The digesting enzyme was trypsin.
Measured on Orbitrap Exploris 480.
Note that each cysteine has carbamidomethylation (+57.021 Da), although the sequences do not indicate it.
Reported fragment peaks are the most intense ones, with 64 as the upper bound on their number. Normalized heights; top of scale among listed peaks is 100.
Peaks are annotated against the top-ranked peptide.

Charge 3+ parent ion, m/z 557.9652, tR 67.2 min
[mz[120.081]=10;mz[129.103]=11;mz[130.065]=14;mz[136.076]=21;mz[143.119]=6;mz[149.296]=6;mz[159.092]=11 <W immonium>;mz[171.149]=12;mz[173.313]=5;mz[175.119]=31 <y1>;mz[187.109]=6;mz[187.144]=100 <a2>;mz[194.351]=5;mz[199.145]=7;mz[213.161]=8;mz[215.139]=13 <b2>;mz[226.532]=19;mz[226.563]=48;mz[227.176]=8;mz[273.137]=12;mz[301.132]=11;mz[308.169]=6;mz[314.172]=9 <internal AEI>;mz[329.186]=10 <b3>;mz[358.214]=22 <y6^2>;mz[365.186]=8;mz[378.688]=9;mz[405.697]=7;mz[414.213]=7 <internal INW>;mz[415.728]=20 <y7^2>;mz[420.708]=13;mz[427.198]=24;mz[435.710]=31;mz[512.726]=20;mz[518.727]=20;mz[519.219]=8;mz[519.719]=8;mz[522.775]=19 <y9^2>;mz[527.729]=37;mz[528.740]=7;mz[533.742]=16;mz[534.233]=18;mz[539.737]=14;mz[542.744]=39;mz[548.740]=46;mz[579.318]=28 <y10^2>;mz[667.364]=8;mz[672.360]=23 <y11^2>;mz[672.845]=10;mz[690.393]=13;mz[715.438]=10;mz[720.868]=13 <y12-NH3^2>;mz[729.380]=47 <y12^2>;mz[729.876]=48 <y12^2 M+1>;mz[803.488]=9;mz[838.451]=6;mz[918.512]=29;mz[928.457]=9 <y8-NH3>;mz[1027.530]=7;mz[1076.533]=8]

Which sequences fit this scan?
TINWLVDDAEIARR (0.99)